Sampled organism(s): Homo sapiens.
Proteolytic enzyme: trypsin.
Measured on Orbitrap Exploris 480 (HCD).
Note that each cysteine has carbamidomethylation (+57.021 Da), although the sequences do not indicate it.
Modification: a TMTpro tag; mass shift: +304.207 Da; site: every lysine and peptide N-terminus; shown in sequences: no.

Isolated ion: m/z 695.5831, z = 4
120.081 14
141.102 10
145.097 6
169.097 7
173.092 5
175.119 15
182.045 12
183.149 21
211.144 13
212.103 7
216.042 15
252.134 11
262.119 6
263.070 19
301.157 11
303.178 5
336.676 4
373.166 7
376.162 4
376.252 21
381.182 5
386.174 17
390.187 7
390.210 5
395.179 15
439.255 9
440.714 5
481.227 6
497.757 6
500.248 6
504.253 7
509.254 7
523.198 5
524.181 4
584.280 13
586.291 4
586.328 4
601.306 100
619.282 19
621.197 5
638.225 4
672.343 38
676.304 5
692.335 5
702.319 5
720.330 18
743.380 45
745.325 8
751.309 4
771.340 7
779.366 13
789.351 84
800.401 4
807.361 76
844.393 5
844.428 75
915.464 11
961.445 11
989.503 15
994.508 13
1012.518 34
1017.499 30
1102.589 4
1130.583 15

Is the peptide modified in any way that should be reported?
Yes, it has phosphorylation on Y2 and oxidation on M9.

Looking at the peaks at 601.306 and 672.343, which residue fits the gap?
For a gap of 71.037, the match is alanine (A), with residue mass 71.037.

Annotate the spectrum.
120.081 immonium F, 141.102 int PA-CO, 145.097 int AT-CO, 169.097 int PA, 173.092 int AT, 175.119 y1, 183.149 int PL-CO, 211.144 int PL, 212.103 int NP, 216.042 immonium Y(ph), 262.119 int FN, 263.070 int DM[Oxidation], 301.157 y5 2+, 303.178 y2, 336.676 y6 2+, 376.162 int FNN, 376.252 b1, 390.210 y3, 439.255 int PLID, 497.757 y10-H2O 2+, 504.253 y4, 523.198 int M[Oxidation]FNN, 524.181 int DM[Oxidation]FN, 584.280 y5-NH3, 586.291 int PLIDM[Oxidation], 601.306 y5, 619.282 b2, 672.343 y6, 692.335 a3, 702.319 b3-H2O, 720.330 b3, 743.380 y7, 779.366 a4, 789.351 b4-H2O, 807.361 b4, 844.428 y8, 915.464 y9, 989.503 a6, 994.508 y10-H2O, 1012.518 y10, 1017.499 b6, 1102.589 a7, 1130.583 b7

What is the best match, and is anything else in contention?
AY[Phospho]TSPLIDM[Oxidation]FNNPATAAPNSQR
Certainty: 99%
Runners-up: none found

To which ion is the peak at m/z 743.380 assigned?
The m/z 743.380 peak is y7, meaning the last 7 residues (AAPNSQR), charge 1+.

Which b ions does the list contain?
b1, b2, b3, b4, b6 and b7.